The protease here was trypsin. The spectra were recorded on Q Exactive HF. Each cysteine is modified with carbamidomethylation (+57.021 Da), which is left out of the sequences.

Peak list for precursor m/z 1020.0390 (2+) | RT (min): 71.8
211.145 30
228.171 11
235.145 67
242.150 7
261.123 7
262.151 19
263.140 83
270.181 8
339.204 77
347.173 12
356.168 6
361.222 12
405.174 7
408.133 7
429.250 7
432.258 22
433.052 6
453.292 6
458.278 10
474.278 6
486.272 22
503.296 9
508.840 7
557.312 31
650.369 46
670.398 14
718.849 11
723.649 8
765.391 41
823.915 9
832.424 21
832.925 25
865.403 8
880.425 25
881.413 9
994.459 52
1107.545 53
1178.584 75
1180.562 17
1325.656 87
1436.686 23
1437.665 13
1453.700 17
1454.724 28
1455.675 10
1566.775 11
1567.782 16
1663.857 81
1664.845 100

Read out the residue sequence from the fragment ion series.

The precursor sits at m/z 1020.0390 with charge 2+, so the neutral mass is 2038.063 Da.

The y series goes from the C-terminus, and its starting value is water plus a proton (19.018):
y2 262.151: +243.133 = possibly D + K, or R + S (order not shown)
y3 361.222: +99.071 = V
y4 432.258: +71.036 = A
y5 503.296: +71.038 = A
y6 650.369: +147.073 = F
y7 765.391: +115.022 = D
y8 880.425: +115.034 = D
y9 994.459: +114.034 = N
y10 1107.545: +113.086 = L/I
y11 1178.584: +71.039 = A
y12 1325.656: +147.072 = F
y13 1453.700: +128.044 = Q
y14 1566.775: +113.075 = L/I
MH+ minus the last y ion: 472.30 = an unread stretch

The steps fix {472.30}LQFALNDDFAAV{243.133}, where a mass stands for residues that they leave open. Each L may be isoleucine.

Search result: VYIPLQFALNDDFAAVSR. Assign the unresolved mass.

VYIP weighs 472.269, for the gap of 472.30.
SR weighs 243.133, for the gap of 243.133.
The peptide's calculated mass is 2038.052 Da.

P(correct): 99%
Matched peaks: 262.151: y2 +SR, 361.222: y3 +V, 432.258: y4 +A, 503.296: y5 +A, 650.369: y6 +F, 765.391: y7 +D, 880.425: y8 +D, 994.459: y9 +N, 1107.545: y10 +L, 1178.584: y11 +A, 1325.656: y12 +F, 1453.700: y13 +Q, 1566.775: y14 +L, 1663.857: y15 +P, 832.424: y15(2+), 263.140: b2 +VY, 486.272: y5-NH3, 1436.686: y13-NH3, 718.849: y13-NH3(2+), 823.915: y15-NH3(2+), 235.145: a2, 211.145: internal-IP, 242.150: internal-LQ, 339.204: internal-PLQ, 347.173: internal-QFA, 557.312: internal-PLQFA, 670.398: internal-PLQFAL, 832.925: y15(2+) 13C, 1567.782: y14 13C